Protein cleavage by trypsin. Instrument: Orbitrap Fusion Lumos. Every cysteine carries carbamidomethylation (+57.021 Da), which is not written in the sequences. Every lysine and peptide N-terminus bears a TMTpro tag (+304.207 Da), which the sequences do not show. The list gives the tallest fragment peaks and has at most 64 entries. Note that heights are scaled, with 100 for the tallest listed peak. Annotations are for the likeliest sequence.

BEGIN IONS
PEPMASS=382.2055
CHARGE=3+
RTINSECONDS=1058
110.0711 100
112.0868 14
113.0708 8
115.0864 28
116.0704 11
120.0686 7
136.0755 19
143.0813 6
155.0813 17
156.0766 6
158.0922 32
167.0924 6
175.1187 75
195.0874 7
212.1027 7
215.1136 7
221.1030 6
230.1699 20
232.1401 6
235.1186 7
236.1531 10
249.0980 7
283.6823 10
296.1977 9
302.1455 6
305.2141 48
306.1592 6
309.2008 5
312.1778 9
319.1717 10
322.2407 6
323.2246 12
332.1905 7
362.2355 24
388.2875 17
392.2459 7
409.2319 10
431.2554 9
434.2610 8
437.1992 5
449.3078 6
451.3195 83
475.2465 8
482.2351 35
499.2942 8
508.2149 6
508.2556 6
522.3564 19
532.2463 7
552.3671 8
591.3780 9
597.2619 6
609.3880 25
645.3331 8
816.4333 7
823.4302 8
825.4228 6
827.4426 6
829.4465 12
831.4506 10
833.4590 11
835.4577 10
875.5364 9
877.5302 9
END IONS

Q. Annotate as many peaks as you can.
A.
mz,ion
175.1187,y1+
232.1401,y2+
319.1717,y3+
482.2351,y4+
597.2619,y5+
392.2459,b1+
332.1905,b3++
158.0922,y1-NH3+
215.1136,y2-NH3+
302.1455,y3-NH3+
112.0868,R-NH3 immonium
136.0755,Y immonium
305.2141,cleaved tag

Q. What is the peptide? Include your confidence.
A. SRDYSGR (confidence 99%)